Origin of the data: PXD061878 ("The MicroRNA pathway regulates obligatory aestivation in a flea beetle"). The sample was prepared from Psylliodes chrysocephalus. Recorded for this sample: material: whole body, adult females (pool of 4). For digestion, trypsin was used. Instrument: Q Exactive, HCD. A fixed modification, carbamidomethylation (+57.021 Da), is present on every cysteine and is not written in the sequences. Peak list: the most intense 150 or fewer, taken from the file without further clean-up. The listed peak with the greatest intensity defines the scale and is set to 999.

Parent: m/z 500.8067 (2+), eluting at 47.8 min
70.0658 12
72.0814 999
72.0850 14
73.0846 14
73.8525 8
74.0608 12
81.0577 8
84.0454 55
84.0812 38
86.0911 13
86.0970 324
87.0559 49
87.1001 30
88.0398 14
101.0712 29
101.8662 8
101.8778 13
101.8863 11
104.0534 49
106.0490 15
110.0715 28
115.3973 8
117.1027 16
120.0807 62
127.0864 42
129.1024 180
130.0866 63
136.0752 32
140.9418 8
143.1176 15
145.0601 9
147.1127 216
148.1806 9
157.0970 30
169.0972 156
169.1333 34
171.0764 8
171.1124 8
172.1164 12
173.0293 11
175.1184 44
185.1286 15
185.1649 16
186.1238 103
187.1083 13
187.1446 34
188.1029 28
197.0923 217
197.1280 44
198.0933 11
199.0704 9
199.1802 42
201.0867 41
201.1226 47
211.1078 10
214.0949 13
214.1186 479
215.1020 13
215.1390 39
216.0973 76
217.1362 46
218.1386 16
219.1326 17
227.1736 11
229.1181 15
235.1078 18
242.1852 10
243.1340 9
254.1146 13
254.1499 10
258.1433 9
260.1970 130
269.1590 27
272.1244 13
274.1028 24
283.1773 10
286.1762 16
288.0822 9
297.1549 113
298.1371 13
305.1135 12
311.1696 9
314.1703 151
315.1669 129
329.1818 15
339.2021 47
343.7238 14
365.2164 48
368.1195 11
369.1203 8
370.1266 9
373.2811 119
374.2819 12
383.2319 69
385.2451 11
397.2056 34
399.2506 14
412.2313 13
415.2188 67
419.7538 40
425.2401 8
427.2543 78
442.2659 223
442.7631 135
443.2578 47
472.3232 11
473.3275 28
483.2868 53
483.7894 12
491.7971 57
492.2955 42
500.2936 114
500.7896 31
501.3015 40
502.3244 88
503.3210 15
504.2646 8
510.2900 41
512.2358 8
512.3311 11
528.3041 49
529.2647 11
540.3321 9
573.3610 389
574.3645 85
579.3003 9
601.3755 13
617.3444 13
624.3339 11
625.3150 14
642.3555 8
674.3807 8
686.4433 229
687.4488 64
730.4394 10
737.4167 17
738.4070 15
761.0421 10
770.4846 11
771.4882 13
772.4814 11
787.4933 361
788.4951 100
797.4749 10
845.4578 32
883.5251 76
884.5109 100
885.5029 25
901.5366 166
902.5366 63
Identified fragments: 147.11 y1 | 260.20 y2 | 373.28 y3 | 573.36 y5 | 686.44 y6 | 343.72 y6++ | 787.49 y7 | 901.54 y8 | 214.12 b2 | 315.17 b3 | 129.10 y1-H2O | 130.09 y1-NH3 | 242.19 y2-H2O | 385.25 y7-H2O++ | 883.53 y8-H2O | 884.51 y8-NH3 | 442.27 y8-H2O++ | 197.09 b2-NH3 | 297.15 b3-H2O | 298.14 b3-NH3 | 186.12 a2 | 491.80 precursor-H2O++ | 185.13 int LA | 187.14 int TL-CO | 188.10 int NT-CO | 197.13 int TL-H2O | 199.18 int LL-CO | 201.09 int AE | 215.14 int TL | 216.10 int NT | 227.17 int LL | 243.13 int EL | 286.18 int TLA | 311.17 int NTL-H2O | 314.17 int LAE | 329.18 int NTL | 415.22 int TLAE | 427.25 int LAEL | 72.08 immonium V | 74.06 immonium T | 84.05 immonium E-H2O | 84.08 immonium K-NH3 | 86.10 immonium L/I | 87.06 immonium N | 73.08 immonium V isotope | 87.10 immonium L/I isotope | 198.09 b2-NH3 isotope | 374.28 y3 isotope | 442.76 y8-H2O++ isotope | 492.30 precursor-H2O++ isotope | 574.36 y5 isotope | 687.45 y6 isotope | 788.50 y7 isotope | 902.54 y8 isotope
Best match: VNTLAELLK
Probability correct: 0.99
Other contenders: n/a
Theoretical neutral mass: 999.5964 Da | Explained intensity: 74% | Bonds covered: 7 of 8 | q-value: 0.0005 | Source protein: Indole-3-acetaldehyde oxidase (PSYICH_LOCUS2280, A0A9P0CKE7) | Location: 208-216 | Precursor neutral mass: 999.599 Da